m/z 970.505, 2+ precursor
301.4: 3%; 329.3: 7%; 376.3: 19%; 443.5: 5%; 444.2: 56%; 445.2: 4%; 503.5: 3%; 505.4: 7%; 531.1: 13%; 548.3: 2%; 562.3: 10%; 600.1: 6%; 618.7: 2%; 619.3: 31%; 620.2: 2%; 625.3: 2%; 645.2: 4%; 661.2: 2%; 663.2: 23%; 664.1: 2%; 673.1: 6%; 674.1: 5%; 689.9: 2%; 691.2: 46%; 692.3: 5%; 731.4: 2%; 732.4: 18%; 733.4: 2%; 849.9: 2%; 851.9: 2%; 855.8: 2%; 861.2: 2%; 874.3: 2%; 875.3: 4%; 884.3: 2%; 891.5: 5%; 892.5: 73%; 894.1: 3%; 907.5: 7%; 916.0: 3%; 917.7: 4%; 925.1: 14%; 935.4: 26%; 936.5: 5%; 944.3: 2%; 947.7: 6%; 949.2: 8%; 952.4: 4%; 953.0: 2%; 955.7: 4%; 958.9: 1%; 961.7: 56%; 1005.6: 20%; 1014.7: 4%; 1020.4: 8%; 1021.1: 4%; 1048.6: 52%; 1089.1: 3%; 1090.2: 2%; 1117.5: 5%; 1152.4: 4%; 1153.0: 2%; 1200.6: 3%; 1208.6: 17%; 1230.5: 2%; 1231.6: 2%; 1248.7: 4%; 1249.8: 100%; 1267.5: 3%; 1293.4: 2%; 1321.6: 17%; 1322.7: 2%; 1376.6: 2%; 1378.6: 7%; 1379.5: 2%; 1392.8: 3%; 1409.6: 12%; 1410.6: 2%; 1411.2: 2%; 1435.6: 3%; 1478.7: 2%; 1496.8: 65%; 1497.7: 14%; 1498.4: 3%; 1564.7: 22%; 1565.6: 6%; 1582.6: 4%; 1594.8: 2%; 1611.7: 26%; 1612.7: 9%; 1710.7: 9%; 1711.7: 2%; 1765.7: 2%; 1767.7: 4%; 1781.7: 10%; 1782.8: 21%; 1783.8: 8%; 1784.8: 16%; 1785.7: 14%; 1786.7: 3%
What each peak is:
m/z 301.4: a1
m/z 329.3: b1
m/z 376.3: y1
m/z 444.2: b2
m/z 445.2: b2 iso1
m/z 505.4: y2
m/z 531.1: b3
m/z 562.3: y3
m/z 619.3: y4
m/z 620.2: y4 iso1
m/z 663.2: a4
m/z 691.2: b4
m/z 692.3: b4 iso1
m/z 732.4: y5
m/z 733.4: y5 iso1
m/z 875.3: y6-NH3
m/z 892.5: y6
m/z 907.5: a6
m/z 935.4: b6
m/z 936.5: b6 iso1
m/z 961.7: p-H2O^2
m/z 1005.6: y7
m/z 1048.6: b7
m/z 1208.6: b8
m/z 1249.8: y9
m/z 1321.6: b9
m/z 1322.7: b9 iso1
m/z 1378.6: b10
m/z 1379.5: b10 iso1
m/z 1409.6: y10
m/z 1410.6: y10 iso1
m/z 1435.6: b11
m/z 1496.8: y11
m/z 1497.7: y11 iso1
m/z 1564.7: b12
m/z 1565.6: b12 iso1
m/z 1594.8: y12-NH3
m/z 1611.7: y12
m/z 1612.7: y12 iso1
Top candidate: (+229.16)-VDSC(+57.02)PFIC(+57.02)LGGEK(+229.16), probability 0.99
Modifications: a TMT 6/10/11-plex tag on the N-terminus, carbamidomethylation on C4, carbamidomethylation on C8 and a TMT 6/10/11-plex tag on K13; Calculated monoisotopic mass: 1938.9949 Da; Explained intensity: 75%; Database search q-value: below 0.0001; Observed mass: 1938.995 Da; Stretches of unproven order: P5-F6

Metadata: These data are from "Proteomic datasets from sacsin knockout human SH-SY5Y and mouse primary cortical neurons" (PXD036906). Source organism: Mus musculus. Proteins were cut into peptides with trypsin. MS/MS fragmentation: CID. Fragment m/z values are accurate only to about 0.5.